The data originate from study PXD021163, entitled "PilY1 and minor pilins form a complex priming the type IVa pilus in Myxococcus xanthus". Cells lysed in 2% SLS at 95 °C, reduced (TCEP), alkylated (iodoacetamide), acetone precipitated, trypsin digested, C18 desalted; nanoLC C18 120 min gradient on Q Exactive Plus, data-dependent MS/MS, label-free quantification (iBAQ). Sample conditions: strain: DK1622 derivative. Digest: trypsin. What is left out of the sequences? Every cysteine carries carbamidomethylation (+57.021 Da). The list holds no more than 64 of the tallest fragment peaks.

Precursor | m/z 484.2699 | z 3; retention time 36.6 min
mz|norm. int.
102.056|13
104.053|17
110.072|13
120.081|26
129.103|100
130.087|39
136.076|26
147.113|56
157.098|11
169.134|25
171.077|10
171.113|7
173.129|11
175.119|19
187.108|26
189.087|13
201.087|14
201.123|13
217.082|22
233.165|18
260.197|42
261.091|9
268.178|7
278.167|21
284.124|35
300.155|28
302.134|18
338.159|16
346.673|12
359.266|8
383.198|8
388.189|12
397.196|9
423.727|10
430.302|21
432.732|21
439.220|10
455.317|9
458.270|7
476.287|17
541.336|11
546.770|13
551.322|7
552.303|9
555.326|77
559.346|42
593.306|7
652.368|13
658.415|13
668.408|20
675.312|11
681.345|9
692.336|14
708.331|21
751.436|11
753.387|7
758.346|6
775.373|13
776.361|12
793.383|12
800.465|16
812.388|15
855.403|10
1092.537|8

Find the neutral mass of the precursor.
Using (m/z − 1.00728) × 3, the mass is 1449.788 Da.

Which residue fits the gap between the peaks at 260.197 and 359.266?
The interval measures 99.069 and matches valine (V), residue mass 99.068.

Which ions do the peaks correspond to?
147.11: y1 +K, 260.20: y2 +L, 359.27: y3 +V, 430.30: y4 +A, 559.35: y5 +E, 658.42: y6 +V, 692.34: b5, 346.67: b5++, 793.38: b6 +T, 397.20: b6++, 1092.54: b9 +VEA, 546.77: b9++, 129.10: y1-H2O, 130.09: y1-NH3, 541.34: y5-H2O, 268.18: b2-NH3, 675.31: b5-NH3, 338.16: b5-NH3++, 775.37: b6-H2O, 776.36: b6-NH3, 388.19: b6-H2O++, 300.16: int VEA, 102.06: immonium E, 136.08: immonium Y

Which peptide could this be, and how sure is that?
1) KRYEDTVEAVLK, 99%
Likely also present: GVMEIYEK (2+), giving 157.10: b2, 439.22: y3, 552.30: y4, 681.35: y5, 812.39: y6